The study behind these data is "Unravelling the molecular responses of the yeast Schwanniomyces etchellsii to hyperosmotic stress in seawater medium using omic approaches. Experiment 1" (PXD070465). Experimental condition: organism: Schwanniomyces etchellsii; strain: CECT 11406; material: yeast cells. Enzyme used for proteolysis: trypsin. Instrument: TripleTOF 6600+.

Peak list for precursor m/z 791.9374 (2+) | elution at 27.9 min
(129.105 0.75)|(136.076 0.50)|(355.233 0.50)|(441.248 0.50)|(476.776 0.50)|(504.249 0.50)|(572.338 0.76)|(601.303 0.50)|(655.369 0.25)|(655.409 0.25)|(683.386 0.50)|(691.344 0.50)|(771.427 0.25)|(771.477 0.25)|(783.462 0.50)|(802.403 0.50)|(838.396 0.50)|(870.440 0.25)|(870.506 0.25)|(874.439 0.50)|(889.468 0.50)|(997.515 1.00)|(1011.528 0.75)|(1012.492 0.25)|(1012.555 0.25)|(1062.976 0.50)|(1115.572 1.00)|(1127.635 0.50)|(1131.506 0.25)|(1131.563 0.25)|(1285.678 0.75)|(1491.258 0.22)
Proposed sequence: IALGIADDLEPQSKL
Estimated probability: 90%
Chemical formula: C70H119N17O24
Calculated mass: 1581.8614 Da
Explained intensity: 28%
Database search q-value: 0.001
Neutral mass: 1581.860 Da
Order not fixed by the main ion series: I1-L3, A6-E10, P11-L15
Peak annotations: {"355.233": "b4", "572.338": "y5", "683.386": "y6-H2O", "1011.528": "b10", "1115.572": "y10", "1285.678": "y12"}